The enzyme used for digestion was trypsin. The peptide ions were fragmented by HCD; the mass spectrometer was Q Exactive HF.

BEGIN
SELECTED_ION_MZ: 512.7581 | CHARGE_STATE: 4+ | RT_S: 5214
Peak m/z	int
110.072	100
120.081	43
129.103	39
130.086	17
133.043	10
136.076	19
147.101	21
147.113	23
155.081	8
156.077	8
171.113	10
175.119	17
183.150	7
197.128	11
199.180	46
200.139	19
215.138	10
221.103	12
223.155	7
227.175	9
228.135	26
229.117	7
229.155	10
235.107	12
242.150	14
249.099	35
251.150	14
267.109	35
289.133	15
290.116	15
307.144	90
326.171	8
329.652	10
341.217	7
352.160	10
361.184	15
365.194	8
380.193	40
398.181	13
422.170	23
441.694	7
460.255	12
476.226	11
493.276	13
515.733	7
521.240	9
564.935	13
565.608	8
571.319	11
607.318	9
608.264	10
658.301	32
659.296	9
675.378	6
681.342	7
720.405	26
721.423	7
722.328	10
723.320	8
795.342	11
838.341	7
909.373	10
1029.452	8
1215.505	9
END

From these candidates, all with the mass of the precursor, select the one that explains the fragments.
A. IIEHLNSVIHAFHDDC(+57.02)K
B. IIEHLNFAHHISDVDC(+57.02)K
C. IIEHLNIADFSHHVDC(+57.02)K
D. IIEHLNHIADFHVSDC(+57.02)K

The peptide is IIEHLNIADFSHHVDC(+57.02)K (C). The number of matched b and y ions is 7 for A, 8 for B, 15 for C and 8 for D.

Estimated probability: 99%
Ions assigned: y1 = 147.113 | y2 = 307.144 | y3 = 422.170 | y4 = 521.240 | y5 = 658.301 | y5++ = 329.652 | y6++ = 398.181 | y7++ = 441.694 | y8 = 1029.452 | y10 = 1215.505 | y10++ = 608.264 | y14+++ = 564.935 | b2 = 227.175 | b4 = 493.276 | b6 = 720.405 | y1-H2O = 129.103 | y1-NH3 = 130.086 | y2-H2O = 289.133 | y2-NH3 = 290.116 | a2 = 199.180 | internal-LN-CO = 200.139 | internal-HL-CO = 223.155 | internal-LN = 228.135 | internal-FS = 235.107 | internal-EH-H2O = 249.099 | internal-HL = 251.150 | internal-EH = 267.109 | internal-LNI = 341.217 | internal-HVD = 352.160 | internal-HLN = 365.194 | internal-IEH = 380.193 | imm. H = 110.072 | imm. F = 120.081 | imm. C(cam) = 133.043